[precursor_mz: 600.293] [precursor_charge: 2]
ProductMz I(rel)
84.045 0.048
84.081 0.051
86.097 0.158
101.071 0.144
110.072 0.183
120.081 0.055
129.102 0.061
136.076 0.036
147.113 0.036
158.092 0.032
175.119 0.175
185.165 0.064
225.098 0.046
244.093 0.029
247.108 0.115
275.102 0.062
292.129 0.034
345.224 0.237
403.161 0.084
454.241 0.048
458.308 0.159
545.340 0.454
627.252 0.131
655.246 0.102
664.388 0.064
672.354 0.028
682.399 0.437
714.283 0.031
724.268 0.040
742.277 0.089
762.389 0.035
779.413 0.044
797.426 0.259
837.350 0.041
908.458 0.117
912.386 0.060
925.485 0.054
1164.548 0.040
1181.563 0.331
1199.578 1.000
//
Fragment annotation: 1199.578 (precursor) | 545.340 (y5) | 682.399 (y6) | 797.426 (y7) | 345.224 (y3) | 110.072 (Imm-H) | 175.119 (y1) | 458.308 (y4) | 86.097 (Imm-L/I) | 101.071 (Imm-Q) | 627.252 (a5) | 908.458 (y8-NH3) | 247.108 (a2) | 655.246 (b5) | 742.277 (b6) | 403.161 (b3) | 664.388 (y6-H2O) | 275.102 (b2) | 912.386 (b8) | 925.485 (y8) | 454.241 (y8-H2O 2+) | 84.045 (a1) | 225.098 (internal HS) | 779.413 (y7-H2O) | 837.350 (b7-H2O) | 724.268 (b6-H2O) | 136.076 (Imm-Y) | 292.129 (internal YQ) | 158.092 (y1-NH3) | 714.283 (a6) | 244.093 (internal QD)
Suggested sequence: (-17.03)-QYQDHSIGIR (prob. 99%)
Calculated monoisotopic mass: 1198.5731 Da | Share of listed intensity explained: 87% | Cleavages seen: 8 of 9 | Source protein: succinate dehydrogenase (sdhB, A0A060HCL0) | Observed mass: 1198.571 Da | Residues whose order the peaks leave open: Q1-Y2

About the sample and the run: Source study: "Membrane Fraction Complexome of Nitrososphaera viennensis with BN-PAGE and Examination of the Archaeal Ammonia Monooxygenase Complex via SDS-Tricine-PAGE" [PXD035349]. In terms of species, the sample is from Nitrososphaera viennensis EN76. Conditions of this sample: strain: EN76; material: membrane fraction; medium: freshwater medium with ammonium chloride and pyruvate; setting: continuous bioreactor culture; extract: n-dodecyl-beta-D-maltoside solubilised membrane proteins, gel bands. Enzyme: trypsin. The spectra were recorded on Q Exactive HF. Charge deconvolution was applied to those fragments whose charge was readable.